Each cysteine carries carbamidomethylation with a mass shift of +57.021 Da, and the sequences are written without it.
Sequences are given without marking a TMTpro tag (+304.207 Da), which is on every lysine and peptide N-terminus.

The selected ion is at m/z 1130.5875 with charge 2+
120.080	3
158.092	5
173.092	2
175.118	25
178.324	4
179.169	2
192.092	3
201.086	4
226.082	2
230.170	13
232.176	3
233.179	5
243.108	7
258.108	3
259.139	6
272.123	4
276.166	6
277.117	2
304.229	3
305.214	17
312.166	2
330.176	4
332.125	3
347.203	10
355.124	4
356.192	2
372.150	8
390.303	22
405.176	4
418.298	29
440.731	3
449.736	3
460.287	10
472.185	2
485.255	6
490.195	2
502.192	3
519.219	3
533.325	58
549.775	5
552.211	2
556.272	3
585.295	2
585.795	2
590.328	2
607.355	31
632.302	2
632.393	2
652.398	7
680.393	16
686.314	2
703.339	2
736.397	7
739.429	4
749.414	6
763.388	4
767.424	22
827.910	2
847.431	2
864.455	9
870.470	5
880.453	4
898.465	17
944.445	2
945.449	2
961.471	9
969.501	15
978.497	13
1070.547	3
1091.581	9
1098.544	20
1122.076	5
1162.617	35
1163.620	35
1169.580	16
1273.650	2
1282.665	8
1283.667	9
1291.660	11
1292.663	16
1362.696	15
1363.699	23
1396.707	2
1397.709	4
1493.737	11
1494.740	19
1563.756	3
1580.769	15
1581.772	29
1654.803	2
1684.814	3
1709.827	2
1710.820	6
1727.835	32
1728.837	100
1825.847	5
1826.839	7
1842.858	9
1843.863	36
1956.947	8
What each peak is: {"175.118": "y1", "276.166": "y2", "347.203": "y3", "460.287": "y4", "607.355": "y5", "736.397": "y6", "864.455": "y7", "978.497": "y8", "1091.581": "y9", "1162.617": "y10", "1291.660": "y11", "1362.696": "y12", "1493.737": "y13", "1580.769": "y14", "1727.835": "y15", "1842.858": "y16", "418.298": "b1", "533.325": "b2", "680.393": "b3", "767.424": "b4", "898.465": "b5", "969.501": "b6", "1098.544": "b7", "1169.580": "b8", "1282.665": "b9", "1396.707": "b10", "158.092": "y1-NH3", "259.139": "y2-NH3", "330.176": "y3-NH3", "590.328": "y5-NH3", "847.431": "y7-NH3", "961.471": "y8-NH3", "1273.650": "y11-H2O", "1563.756": "y14-NH3", "1709.827": "y15-H2O", "1710.820": "y15-NH3", "1825.847": "y16-NH3", "749.414": "b4-H2O", "880.453": "b5-H2O", "390.303": "a1", "652.398": "a3", "739.429": "a4", "870.470": "a5", "1070.547": "a7", "1122.076": "parent-NH3²⁺", "173.092": "internal AT", "201.086": "internal AE", "243.108": "internal NQ", "258.108": "internal QE", "272.123": "internal AEA", "277.117": "internal EF", "332.125": "internal MAE", "356.192": "internal LNQ", "372.150": "internal NQE", "405.176": "internal QEF", "519.219": "internal NQEF", "120.080": "imm F", "305.214": "intact tag", "1163.620": "y10+i", "1283.667": "b9+i", "1292.663": "y11+i", "1363.699": "y12+i", "1494.740": "y13+i", "1826.839": "y16-NH3+i"}
Sequence: LDFSMAEALNQEFLATR
Confidence in the match: 90%
Other candidates: none close
PTMs: only the fixed ones
Chemical formula: C94[13C]7H159N23[15N]2O31S
Monoisotopic mass: 2259.1530 Da
Mass error: +3.3 ppm
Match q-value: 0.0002
Protein match: Peripherin (PRPH, P41219)
Organism: Homo sapiens
Observed mass: 2259.160 Da

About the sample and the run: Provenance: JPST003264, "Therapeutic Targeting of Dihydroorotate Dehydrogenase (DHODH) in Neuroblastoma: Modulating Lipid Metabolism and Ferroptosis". The sample was sourced from Homo sapiens. The study tests whether the multi-kinase inhibitor Regorafenib acts through DHODH inhibition in neuroblastoma. Proteomes of SK-N-BE(2)C cells treated with Regorafenib or DMSO were compared with DHODH shRNA knockdown and LacZ control cells, three biological replicates each. All samples were multiplexed in one TMTpro 18-plex set and fractionated. Recorded for this sample: strain: SK-N-BE(2)C; material: cells; medium: DMEM with 10% fetal bovine serum; mixed conditions: Regorafenib vs DMSO vehicle, DHODH shRNA knockdown vs LacZ control; fraction: fraction 7. Peptides were produced with trypsin as the protease. MS2 spectra: HCD, acquired on Orbitrap Fusion Lumos.